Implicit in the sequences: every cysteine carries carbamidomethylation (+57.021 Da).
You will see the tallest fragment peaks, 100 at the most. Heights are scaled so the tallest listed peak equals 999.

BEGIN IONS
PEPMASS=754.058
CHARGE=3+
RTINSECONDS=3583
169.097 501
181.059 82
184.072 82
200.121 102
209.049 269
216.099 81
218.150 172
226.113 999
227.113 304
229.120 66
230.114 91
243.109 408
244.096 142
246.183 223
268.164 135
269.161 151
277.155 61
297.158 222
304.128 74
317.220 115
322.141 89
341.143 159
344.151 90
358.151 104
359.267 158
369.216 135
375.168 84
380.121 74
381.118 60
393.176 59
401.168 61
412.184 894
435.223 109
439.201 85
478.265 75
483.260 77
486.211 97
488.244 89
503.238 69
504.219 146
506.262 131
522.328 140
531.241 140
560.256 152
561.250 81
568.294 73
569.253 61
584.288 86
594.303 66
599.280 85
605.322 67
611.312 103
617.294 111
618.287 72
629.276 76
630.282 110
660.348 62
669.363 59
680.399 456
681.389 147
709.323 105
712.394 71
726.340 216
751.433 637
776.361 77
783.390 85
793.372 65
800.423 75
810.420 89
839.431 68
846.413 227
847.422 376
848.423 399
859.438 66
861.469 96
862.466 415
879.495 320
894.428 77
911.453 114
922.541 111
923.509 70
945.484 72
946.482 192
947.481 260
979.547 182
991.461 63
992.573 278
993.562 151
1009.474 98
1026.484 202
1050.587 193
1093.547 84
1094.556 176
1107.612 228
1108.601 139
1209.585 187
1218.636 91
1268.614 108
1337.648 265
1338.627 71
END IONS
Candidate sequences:
1. NQGDKPGLTNQDLQAGTYLVK: almost certain, 99%
Matched intensity: 29%; From protein: Capsular polysaccharide biosynthesis protein CpsC (cpsC, Q97SJ6)
Matched peaks: 246.18 y2, 359.27 y3, 522.33 y4, 680.40 y6, 751.43 y7, 879.50 y8, 992.57 y9, 1107.61 y10, 923.51 y17²⁺, 243.11 b2, 810.42 b8, 911.45 b9, 861.47 y8-H2O, 862.47 y8-NH3, 1218.64 y11-NH3, 793.37 b8-NH3, 894.43 b9-NH3, 230.11 internal AGT, 268.16 internal PGL, 304.13 internal GTY-H2O, 322.14 internal GTY, 369.22 internal PGLT, 393.18 internal AGTY, 435.22 internal GTYL, 483.26 internal PGLTN, 611.31 internal PGLTNQ

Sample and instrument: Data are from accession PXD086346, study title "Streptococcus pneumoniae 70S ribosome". Organism of origin: Streptococcus pneumoniae TIGR4. Recorded for this sample: strain: TIGR4; material: purified 70S ribosome; extract: in-gel trypsin digest, three gel slices. Peptides were generated by digestion with trypsin. The experiment used Q Exactive HF as its mass spectrometer.